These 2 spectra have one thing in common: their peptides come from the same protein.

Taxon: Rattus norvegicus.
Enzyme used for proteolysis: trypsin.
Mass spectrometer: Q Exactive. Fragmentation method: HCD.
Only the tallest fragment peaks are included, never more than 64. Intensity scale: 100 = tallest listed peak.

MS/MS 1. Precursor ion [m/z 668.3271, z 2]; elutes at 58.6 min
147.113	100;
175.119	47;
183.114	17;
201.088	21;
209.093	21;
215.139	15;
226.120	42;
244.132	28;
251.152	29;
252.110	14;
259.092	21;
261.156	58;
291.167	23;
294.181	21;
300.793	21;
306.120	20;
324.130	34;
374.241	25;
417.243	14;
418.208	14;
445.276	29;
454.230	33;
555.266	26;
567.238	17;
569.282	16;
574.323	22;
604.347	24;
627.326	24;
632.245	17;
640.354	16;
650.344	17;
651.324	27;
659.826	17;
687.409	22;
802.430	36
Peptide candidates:
  EEM[Oxidation]KDIEALNK (99%)
What each peak is: y1 = 147.113; y2 = 261.156; y7 = 802.430; y4 = 445.276; y2-NH3 = 244.132; y3 = 374.241; y5 = 574.323; y6 = 687.409; b2 = 259.092

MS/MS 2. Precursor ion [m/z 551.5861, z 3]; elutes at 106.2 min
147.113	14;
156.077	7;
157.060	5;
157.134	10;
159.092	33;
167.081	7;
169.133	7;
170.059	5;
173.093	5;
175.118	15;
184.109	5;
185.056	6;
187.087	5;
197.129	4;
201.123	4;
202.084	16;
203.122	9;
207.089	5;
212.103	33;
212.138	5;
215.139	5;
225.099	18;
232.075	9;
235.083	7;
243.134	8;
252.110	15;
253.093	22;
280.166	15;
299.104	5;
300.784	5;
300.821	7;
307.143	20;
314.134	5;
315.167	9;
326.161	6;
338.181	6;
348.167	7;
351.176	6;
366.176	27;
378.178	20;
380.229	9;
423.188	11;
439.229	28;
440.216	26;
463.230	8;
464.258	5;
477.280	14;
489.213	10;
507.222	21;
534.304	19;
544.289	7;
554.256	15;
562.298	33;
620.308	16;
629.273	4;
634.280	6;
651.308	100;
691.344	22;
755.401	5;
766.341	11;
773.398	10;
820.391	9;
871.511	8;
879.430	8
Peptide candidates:
  SNLC[Carbamidomethyl]ATWEALEAC[Carbamidomethyl]K (99%)
What each peak is: imm W = 159.092; y6 = 691.344; y4 = 507.222; y2 = 307.143; y3 = 378.178; y5 = 620.308; b2 = 202.084; y9++ = 554.256; y1 = 147.113; y4-H2O = 489.213; b3 = 315.167; y7 = 820.391; b2-NH3 = 185.056; b6-H2O = 629.273

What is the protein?
Aldo-keto reductase family 1 member D1 (Akr1d1, P31210).

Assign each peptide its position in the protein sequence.
SNLCATWEALEACK (144-157), EEMKDIEALNK (294-304).

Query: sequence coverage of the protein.
25 out of 326 residues (8%).